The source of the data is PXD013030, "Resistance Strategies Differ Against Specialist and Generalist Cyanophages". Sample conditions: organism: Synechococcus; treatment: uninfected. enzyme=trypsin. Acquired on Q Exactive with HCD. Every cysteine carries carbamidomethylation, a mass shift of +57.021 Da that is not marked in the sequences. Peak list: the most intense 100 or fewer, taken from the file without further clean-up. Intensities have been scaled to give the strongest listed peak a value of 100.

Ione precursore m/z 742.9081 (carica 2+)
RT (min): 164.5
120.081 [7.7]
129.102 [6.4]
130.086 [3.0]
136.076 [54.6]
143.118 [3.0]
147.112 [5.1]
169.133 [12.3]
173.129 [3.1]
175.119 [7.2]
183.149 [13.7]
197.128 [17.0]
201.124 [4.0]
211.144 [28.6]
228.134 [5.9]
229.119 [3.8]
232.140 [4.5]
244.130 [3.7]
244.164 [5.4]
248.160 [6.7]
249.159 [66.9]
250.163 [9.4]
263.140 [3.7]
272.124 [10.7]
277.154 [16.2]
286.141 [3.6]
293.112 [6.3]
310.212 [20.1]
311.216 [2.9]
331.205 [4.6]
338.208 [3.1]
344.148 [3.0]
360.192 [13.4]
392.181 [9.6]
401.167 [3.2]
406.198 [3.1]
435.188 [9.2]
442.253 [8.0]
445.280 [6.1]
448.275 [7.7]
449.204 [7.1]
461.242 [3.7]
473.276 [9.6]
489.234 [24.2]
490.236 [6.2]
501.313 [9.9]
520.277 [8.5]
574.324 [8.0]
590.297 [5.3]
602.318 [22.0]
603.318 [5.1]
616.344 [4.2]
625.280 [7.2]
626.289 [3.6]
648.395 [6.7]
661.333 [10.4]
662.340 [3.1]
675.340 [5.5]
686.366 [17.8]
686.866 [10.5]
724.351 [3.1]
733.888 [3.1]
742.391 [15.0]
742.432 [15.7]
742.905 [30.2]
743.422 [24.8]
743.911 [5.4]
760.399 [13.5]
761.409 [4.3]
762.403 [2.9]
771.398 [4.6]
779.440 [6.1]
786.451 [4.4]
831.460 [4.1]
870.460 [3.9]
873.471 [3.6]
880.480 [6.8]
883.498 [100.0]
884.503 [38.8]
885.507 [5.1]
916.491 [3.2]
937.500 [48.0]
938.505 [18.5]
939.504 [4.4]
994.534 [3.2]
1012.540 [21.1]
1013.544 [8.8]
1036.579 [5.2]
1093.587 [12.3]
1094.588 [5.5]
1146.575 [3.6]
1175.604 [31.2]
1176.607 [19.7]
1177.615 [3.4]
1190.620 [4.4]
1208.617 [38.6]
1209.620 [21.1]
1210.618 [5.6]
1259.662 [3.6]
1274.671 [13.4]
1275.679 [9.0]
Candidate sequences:
* LPVYEPGLDAVVGR, probability 99%
Mods: none | Elemental formula: C68H109N17O20 | Precursor error: -1.2 ppm | Share of listed intensity explained: 53% | Precursor neutral mass: 1483.802 Da | Stretches of unproven order: G7-L8, A10-V11
What each peak is: 136.076 immonium Y; 169.133 int(PV-CO); 175.119 y1; 183.149 a2; 197.128 int(PV); 201.124 int(LD-CO); 211.144 b2; 229.119 int(LD); 232.140 y2; 263.140 int(VY); 286.141 int(GLD); 293.112 int(YE); 310.212 b3; 311.216 b3 M+1; 331.205 y3; 360.192 int(PVY); 442.253 y9(2+); 445.280 a4; 473.276 b4; 489.234 int(PVYE); 490.236 int(PVYE) M+1; 501.313 y5; 574.324 a5; 602.318 b5; 603.318 b5 M+1; 616.344 y6; 686.366 y13(2+); 686.866 y13(2+) M+1; 742.905 parent(2+); 786.451 y8; 883.498 y9; 884.503 y9 M+1; 885.507 y9 M+2; 994.534 y10-H2O; 1012.540 y10; 1013.544 y10 M+1; 1175.604 y11; 1176.607 y11 M+1; 1177.615 y11 M+2; 1274.671 y12; 1275.679 y12 M+1
Likely also present: YIDGVGTMSLSITK, charge 2, m/z 742.89; its peaks: 147.112 y1; 248.160 y2; 277.154 b2; 392.181 b3; 448.275 y4; 449.204 b4; 648.395 y6; 880.480 y8; 937.500 y9; 1093.587 y11; 1208.617 y12